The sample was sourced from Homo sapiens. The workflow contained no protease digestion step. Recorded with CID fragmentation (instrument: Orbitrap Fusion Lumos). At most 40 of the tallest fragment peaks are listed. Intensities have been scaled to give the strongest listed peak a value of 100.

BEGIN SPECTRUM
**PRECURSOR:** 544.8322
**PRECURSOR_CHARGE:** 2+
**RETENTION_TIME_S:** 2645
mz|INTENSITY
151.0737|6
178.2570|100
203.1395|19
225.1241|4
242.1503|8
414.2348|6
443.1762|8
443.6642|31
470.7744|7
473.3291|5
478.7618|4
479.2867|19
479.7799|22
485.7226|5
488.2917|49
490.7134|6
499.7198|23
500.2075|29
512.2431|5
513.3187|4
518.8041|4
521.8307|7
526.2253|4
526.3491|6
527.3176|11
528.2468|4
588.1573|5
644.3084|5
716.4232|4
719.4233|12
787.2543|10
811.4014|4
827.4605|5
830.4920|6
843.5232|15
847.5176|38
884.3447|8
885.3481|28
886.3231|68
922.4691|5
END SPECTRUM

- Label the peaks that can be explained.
  488.2917 [y_8^2], 847.5176 [y_7], 479.7799 [y_8-NH3^2], 479.2867 [b_8^2], 843.5232 [b_7], 719.4233 [y_6], 242.1503 [b_2], 470.7744 [b_8-NH3^2], 526.3491 [b_4], 830.4920 [y_7-NH3], 225.1241 [b_2-NH3]

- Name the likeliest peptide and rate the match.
  IQKRFGLNI (0.99)

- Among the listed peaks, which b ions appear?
  b2, b4, b7 and b8.

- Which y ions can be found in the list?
  y6, y7 and y8.